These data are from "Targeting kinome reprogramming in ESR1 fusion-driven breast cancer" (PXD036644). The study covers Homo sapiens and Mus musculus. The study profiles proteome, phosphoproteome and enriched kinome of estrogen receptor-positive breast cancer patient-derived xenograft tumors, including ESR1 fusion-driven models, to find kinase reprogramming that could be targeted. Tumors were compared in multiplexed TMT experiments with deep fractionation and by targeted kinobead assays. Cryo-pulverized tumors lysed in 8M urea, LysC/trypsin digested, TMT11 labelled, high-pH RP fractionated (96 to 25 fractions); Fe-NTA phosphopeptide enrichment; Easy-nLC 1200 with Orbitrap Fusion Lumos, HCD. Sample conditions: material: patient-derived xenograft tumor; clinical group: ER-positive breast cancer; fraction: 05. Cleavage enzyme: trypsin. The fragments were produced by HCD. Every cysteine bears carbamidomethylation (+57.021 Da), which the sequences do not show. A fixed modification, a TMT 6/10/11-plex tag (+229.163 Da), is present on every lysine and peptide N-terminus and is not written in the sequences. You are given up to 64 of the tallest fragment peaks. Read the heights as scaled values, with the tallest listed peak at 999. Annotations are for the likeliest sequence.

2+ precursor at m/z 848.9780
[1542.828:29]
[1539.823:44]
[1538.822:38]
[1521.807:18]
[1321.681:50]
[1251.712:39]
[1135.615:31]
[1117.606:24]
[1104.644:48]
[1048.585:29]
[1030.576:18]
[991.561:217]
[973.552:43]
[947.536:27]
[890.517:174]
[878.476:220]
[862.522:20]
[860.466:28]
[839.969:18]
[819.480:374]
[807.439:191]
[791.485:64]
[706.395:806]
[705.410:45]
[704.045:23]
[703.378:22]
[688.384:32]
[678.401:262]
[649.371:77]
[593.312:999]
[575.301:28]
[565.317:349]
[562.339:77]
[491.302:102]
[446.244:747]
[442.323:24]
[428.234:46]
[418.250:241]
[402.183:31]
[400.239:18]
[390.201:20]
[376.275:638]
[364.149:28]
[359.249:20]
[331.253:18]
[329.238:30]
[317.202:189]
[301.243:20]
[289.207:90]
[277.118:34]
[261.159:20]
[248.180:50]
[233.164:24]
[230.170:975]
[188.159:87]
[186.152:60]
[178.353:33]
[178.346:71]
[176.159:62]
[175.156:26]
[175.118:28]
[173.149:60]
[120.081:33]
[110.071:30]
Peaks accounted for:
376.275: y1 +K
491.302: y2 +D
562.339: y3 +A
649.371: y4 +S
807.439: y6 +TG
878.476: y7 +A
1104.644: y9 +IL
1251.712: y10 +F
317.202: b1 +S
446.244: b2 +E
593.312: b3 +F
706.395: b4 +I
819.480: b5 +L
890.517: b6 +A
991.561: b7 +T
1048.585: b8 +G
1135.615: b9 +S
1321.681: b11 +AD
359.249: y1-NH3
860.466: y7-H2O
428.234: b2-H2O
575.301: b3-H2O
688.384: b4-H2O
973.552: b7-H2O
1030.576: b8-H2O
1117.606: b9-H2O
289.207: a1
418.250: a2
565.317: a3
678.401: a4
791.485: a5
862.522: a6
839.969: precursor-H2O²⁺
233.164: int(FI-CO)
261.159: int(FI)
277.118: int(EF)
390.201: int(EFI)
120.081: imm. F
230.170: tag ion
Sequence: SEFILATGSADK
Confidence in the match: 0.99
Elemental formula: C70[13C]8H127N15[15N]2O24; Theoretical neutral mass: 1695.9449 Da; Backbone bonds with an ion: 11 of 11; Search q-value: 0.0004; Observed mass: 1695.941 Da; Specificity: one end was not made by the enzyme; Residues whose order the peaks leave open: none